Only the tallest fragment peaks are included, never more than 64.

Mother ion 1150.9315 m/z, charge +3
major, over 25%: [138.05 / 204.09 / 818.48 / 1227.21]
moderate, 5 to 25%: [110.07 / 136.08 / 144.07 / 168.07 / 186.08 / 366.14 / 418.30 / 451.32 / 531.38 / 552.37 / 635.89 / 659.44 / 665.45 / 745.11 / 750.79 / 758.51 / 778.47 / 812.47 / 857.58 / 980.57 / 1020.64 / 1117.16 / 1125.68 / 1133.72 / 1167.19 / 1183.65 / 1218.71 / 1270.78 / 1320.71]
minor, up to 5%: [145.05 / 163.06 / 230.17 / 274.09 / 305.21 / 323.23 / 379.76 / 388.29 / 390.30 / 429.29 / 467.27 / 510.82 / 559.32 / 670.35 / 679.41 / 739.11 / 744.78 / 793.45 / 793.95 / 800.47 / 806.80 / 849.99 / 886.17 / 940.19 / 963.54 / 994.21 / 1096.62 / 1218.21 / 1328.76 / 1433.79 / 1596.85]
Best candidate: (tmtpro)-LLQVVYLHSNNITK(tmtpro) plus an N-glycan near 1200 Da; its composition is open, probability 0.90
Observed mass: 3449.773 Da
Peak annotations: 138.05 HexNAc fragment oxonium, 204.09 HexNAc oxonium, 1227.21 Y1++, 818.48 Y1+++, 750.79 Y0+++, 168.07 HexNAc-2H2O oxonium, 186.08 HexNAc-H2O oxonium, 857.58 b5, 1125.68 Y0++, 758.51 b4, 552.37 y2, 1020.64 b6, 1133.72 b7, 659.44 b3, 418.30 b1, 451.32 y1, 144.07 HexNAc fragment oxonium, 531.38 b2, 110.07 Imm-H, 366.14 HexHexNAc oxonium, 635.89 b8++, 1270.78 b8, 665.45 y3, 980.57 y6, 136.08 Imm-Y, 305.21 whole tag, 886.17 Y2+++, 849.99 b12++, 793.95 b11++ M+1, 679.41 b9++, 963.54 y6-NH3, 559.32 y7++, 390.30 a1, 793.45 b11++, 940.19 Y3+++, 994.21 Y4+++, 1328.76 Y2++

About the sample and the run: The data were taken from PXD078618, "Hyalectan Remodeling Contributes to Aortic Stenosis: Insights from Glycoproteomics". Species sampled: Homo sapiens. Conditions of this sample: material: aortic valve leaflet; extract: guanidine HCl extract, glycopeptide enriched (HILIC-Z); multiplexed groups: control valve, noncalcified and calcified regions of diseased valve, pooled reference. The sample was digested using trypsin. These are HCD spectra acquired on Orbitrap Ascend.